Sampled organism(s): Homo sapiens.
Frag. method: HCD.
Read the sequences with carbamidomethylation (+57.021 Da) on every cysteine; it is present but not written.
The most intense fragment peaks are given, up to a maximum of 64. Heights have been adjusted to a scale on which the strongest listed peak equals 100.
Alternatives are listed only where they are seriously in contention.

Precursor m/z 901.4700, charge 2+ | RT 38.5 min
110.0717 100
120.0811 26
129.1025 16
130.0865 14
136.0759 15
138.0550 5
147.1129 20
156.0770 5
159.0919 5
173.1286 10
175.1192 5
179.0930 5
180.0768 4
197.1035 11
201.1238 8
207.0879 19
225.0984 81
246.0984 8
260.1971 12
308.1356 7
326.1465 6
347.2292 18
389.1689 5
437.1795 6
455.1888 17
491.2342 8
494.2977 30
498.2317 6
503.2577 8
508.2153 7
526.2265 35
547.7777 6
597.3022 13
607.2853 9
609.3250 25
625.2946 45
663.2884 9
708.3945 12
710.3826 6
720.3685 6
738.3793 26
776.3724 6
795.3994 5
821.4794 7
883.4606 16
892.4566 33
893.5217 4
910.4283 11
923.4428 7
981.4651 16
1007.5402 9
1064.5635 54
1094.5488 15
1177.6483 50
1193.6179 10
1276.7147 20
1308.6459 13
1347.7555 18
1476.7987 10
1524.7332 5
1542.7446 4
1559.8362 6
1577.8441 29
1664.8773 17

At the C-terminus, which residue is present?
Residue: lysine (K).

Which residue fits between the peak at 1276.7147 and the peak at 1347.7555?
Observed 71.0408, residue mass 71.0371, matched to alanine (A).

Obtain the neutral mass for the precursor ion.
From (m/z − 1.00728) × 2 we get 1800.925 Da.

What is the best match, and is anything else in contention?
#1 HSTEAVLGDALVDFSLK, 99%

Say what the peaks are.
H immonium (110.07); b2 (225.10); y10 (1064.56); y11 (1177.65); b6 (625.29); b5 (526.23); y4 (494.30); y15 (1577.84); F immonium (120.08); b7 (738.38); y5 (609.33); y12 (1276.71); y1 (147.11); b2-H2O (207.09); y3 (347.23); y13 (1347.76); b4 (455.19); y16 (1664.88); y1-H2O (129.10); b10 (981.47); b11 (1094.55); y1-NH3 (130.09); b13 (1308.65); a6 (597.30); y6 (708.39); y2 (260.20); a2 (197.10); b9 (910.43); y14 (1476.80); b12 (1193.62); int SL-CO (173.13); b6-H2O (607.29); y9 (1007.54); int SL (201.12); b10^2 (491.23); b3-H2O (308.14); y7 (821.48); b5-H2O (508.22); a5 (498.23); b4-H2O (437.18); b3 (326.15); a7 (710.38); b11^2 (547.78); b7-H2O (720.37); y15-H2O (1559.84); b15-H2O (1524.73); b8 (795.40); int STEA (389.17); b15 (1542.74)

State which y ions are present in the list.
y1, y2, y3, y4, y5, y6, y7, y9, y10, y11, y12, y13, y14, y15 and y16.

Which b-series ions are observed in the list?
b2, b3, b4, b5, b6, b7, b8, b9, b10, b11, b12, b13 and b15.